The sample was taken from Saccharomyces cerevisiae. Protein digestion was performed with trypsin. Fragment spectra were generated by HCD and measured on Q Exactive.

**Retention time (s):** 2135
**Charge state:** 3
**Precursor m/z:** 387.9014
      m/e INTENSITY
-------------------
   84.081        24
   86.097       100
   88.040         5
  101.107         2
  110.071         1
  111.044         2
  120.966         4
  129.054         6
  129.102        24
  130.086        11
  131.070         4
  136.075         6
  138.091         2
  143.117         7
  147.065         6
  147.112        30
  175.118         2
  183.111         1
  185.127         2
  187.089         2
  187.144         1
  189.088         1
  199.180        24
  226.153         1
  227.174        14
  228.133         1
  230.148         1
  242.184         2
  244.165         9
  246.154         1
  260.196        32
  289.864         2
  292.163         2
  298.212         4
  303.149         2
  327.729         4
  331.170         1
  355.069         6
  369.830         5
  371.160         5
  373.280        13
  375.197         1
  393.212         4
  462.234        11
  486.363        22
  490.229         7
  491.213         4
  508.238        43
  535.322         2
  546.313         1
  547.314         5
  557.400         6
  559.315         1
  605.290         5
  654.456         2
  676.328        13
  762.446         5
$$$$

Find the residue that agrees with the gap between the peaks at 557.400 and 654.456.
The interval measures 97.056 and matches proline (P), residue mass 97.053.

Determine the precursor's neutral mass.
1160.682 Da = 3 × (m/z − 1.00728).

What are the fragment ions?
mz,ion
147.112,y1 +K
260.196,y2 +L
373.280,y3 +I
187.144,y3++
486.363,y4 +I
557.400,y5 +A
654.456,y6 +P
327.729,y6++
230.148,b2 +KT
393.212,b3 +Y
508.238,b4 +D
605.290,b5 +P
303.149,b5++
676.328,b6 +A
129.102,y1-H2O
130.086,y1-NH3
242.184,y2-H2O
375.197,b3-H2O
490.229,b4-H2O
491.213,b4-NH3
101.107,a1
185.127,internal-AI
199.180,internal-II-CO
227.174,internal-II
298.212,internal-AII
84.081,imm(K-NH3)
86.097,imm(L/I)
88.040,imm(D)
136.075,imm(Y)

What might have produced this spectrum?
KTYDPAIILK
Certainty: 0.99
Competing matches: none found

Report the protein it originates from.
KRR1 small subunit processome component (KRR1, P25586), residues 87 to 96.

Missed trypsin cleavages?
After K1; 1 in total.